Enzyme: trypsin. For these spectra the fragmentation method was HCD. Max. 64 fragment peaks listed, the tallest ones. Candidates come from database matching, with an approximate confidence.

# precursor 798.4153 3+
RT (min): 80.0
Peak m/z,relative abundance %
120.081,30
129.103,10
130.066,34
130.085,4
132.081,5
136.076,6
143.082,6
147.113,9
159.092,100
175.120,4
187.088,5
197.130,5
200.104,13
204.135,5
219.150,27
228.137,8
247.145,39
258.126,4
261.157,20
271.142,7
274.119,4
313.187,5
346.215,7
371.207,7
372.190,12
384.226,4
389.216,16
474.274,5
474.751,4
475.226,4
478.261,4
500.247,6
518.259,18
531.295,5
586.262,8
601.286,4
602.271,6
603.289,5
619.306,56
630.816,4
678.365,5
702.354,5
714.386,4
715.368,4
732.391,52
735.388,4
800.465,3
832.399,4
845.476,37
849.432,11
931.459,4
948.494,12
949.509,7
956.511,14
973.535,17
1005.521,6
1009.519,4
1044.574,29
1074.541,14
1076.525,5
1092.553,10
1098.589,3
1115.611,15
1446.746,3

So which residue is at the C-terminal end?
Lysine, symbol K.

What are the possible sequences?
FVVQGFGNVGSWAAQLITEQGGK
Chance of being right: 0.99
Not ruled out: none in contention

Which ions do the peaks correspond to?
120.08 imm(F); 129.10 y1-18; 130.09 y1-17; 143.08 internal AA; 147.11 y1; 159.09 imm(W); 200.10 internal AQ; 204.14 y2; 219.15 a2; 228.14 internal VQ; 247.15 b2; 258.13 internal WA; 261.16 y3; 271.14 internal GNV; 274.12 internal SW; 313.19 internal AQL; 346.22 b3; 371.21 y4-18; 372.19 y4-17; 384.23 internal VVQG; 389.22 y4; 474.27 b4; 478.26 y9-18^2; 500.25 y5-18; 518.26 y5; 531.30 b5; 619.31 y6; 678.37 b6; 714.39 y7-18; 715.37 y7-17; 732.39 y7; 735.39 b7; 832.40 b8-17; 845.48 y8; 849.43 b8; 948.49 b9; 956.51 y9-17; 973.54 y9; 1005.52 b10; 1044.57 y10; 1074.54 b11-18; 1092.55 b11; 1098.59 y11-17; 1115.61 y11

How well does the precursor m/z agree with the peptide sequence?
m/z (calc) = 798.4131; error = +2.7 ppm.

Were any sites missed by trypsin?
No missed sites.